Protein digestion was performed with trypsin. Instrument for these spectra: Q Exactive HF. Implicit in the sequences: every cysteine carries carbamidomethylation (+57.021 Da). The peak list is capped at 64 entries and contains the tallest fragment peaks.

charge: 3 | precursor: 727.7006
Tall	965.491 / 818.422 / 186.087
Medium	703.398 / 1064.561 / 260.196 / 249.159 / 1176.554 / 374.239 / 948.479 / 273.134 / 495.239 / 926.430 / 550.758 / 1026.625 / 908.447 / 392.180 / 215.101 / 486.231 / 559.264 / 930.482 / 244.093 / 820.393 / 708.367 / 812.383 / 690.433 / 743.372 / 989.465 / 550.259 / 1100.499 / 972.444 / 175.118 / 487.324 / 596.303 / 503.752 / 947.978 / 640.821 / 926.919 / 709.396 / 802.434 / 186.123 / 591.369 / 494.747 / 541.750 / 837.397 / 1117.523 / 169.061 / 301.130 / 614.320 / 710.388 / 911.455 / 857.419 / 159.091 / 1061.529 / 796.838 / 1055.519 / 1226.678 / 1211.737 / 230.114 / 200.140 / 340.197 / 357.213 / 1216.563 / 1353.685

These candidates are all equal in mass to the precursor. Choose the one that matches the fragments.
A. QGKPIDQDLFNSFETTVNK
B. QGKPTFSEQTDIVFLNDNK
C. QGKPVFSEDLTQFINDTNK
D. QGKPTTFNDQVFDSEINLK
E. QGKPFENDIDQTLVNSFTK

The answer is D, QGKPTTFNDQVFDSEINLK.

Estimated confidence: 0.99
Labelled peaks: b2-NH3 = 169.061 | b2 = 186.087 | int(GK) = 186.123 | int(DQ) = 244.093 | y2 = 260.196 | y3-NH3 = 357.213 | y3 = 374.239 | b9-H2O++ = 486.231 | y4 = 487.324 | b9++ = 495.239 | b10-H2O++ = 550.259 | b10-NH3++ = 550.758 | b10++ = 559.264 | b6-NH3 = 596.303 | y6 = 703.398 | b7-NH3 = 743.372 | y7 = 818.422 | b8-NH3 = 857.419 | y8 = 965.491 | b9-NH3 = 972.444 | b9 = 989.465 | y9 = 1064.561 | b10-NH3 = 1100.499 | b10 = 1117.523